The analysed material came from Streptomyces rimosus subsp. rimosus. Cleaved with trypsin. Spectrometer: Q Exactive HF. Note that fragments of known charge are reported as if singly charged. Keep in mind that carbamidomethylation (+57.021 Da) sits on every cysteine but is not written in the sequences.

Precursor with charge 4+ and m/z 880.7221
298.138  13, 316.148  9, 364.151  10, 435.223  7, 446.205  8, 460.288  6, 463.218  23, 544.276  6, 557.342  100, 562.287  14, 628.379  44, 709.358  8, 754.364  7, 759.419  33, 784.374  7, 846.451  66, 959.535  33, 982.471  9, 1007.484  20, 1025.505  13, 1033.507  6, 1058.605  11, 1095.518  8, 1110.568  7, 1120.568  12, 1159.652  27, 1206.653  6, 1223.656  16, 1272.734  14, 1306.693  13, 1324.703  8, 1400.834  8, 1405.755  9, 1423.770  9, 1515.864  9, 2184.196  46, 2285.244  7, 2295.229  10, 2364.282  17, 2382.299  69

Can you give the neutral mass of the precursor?
Taking the proton mass 1.00728 off the m/z and then multiplying by 4 gives 3518.859 Da.

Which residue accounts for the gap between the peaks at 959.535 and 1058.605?
That is a gap of 99.070, so it matches valine (V) (residue mass 99.068).

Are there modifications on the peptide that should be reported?
Nope.

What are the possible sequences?
VSEFVFTNTLPTPSELELDKITVLSMAPTIAR
ID confidence: 0.99

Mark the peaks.
460.288	y4+
557.342	y5+
628.379	y6+
759.419	y7+
846.451	y8+
959.535	y9+
1058.605	y10+
1159.652	y11+
1272.734	y12+
1400.834	y13+
1515.864	y14+
2184.196	y20+
2285.244	y21+
2382.299	y22+
316.148	b3+
463.218	b4+
562.287	b5+
709.358	b6+
1025.505	b9+
2364.282	y22-H2O+
298.138	b3-H2O+
544.276	b5-H2O+
1007.484	b9-H2O+
1120.568	b10-H2O+
435.223	a4+
364.151	internal SEF

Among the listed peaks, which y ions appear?
y4, y5, y6, y7, y8, y9, y10, y11, y12, y13, y14, y20, y21 and y22.

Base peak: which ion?
The ion observed at m/z 557.342 is y5+. It represents the last 5 residues (PTIAR), charge 1+.